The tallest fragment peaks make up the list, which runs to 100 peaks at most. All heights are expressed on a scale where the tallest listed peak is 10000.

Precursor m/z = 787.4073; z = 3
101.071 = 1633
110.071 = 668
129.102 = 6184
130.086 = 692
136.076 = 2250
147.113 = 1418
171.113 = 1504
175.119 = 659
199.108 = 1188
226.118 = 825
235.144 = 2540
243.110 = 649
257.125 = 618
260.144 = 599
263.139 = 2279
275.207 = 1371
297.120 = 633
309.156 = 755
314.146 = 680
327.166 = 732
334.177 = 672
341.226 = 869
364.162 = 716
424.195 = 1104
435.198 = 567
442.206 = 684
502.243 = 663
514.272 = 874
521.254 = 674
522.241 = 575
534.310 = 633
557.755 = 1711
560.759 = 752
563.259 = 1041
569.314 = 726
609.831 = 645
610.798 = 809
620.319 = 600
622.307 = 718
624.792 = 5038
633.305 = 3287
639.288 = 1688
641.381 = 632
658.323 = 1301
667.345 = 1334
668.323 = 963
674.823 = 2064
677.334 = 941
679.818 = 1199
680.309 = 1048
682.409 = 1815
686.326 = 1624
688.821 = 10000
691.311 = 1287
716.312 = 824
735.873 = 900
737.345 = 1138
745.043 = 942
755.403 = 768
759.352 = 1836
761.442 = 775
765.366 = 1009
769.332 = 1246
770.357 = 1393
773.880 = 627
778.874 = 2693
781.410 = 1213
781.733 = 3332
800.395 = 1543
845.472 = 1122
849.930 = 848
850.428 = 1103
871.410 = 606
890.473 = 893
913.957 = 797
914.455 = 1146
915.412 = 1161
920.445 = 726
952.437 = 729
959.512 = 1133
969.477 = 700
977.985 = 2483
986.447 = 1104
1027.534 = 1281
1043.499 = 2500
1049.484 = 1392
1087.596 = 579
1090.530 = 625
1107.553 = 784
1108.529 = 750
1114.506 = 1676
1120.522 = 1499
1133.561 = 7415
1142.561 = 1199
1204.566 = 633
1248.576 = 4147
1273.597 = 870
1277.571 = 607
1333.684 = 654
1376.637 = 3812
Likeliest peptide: RAIPMIYNKMDHEVQGAMKK
ID confidence: secure
Mods: none
Explained intensity: 34%
Bond coverage: 15 of 19
Precursor neutral mass: 2359.200 Da
Assignments:
129.102: y1-H2O
781.733: precursor-NH3+++
1043.499: b18++
977.985: b17++
136.076: imm. Y
682.409: b6
101.071: imm. Q
800.395: b13++
147.113: y1
275.207: y2
667.345: b11++
1027.534: y9
781.410: precursor-H2O+++
1142.561: y10
914.455: b15++ isotope
959.512: b8
845.472: b7
850.428: b14++ isotope
735.873: b12++
890.473: y8
514.272: y9++
1273.597: y11
341.226: b3
849.930: b14++
913.957: b15++
1107.553: b19++
761.442: y7
569.314: b5
969.477: b17-NH3++
130.086: y1-NH3
110.071: imm. H
1333.684: b11
609.831: b10++
534.310: y5
257.125: int(QGA)
1087.596: b9
522.241: int(MIYN)

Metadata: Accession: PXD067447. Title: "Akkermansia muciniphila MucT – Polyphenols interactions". Sample species: Akkermansia muciniphila ATCC BAA-835. The sample: strain: MucT (ATCC BAA-835); material: cells; medium: basal medium; treatment: vehicle control; time: 12 h. The peptides come from proteins digested with trypsin. The peptide ions were fragmented by HCD; the mass spectrometer was Orbitrap Exploris 480.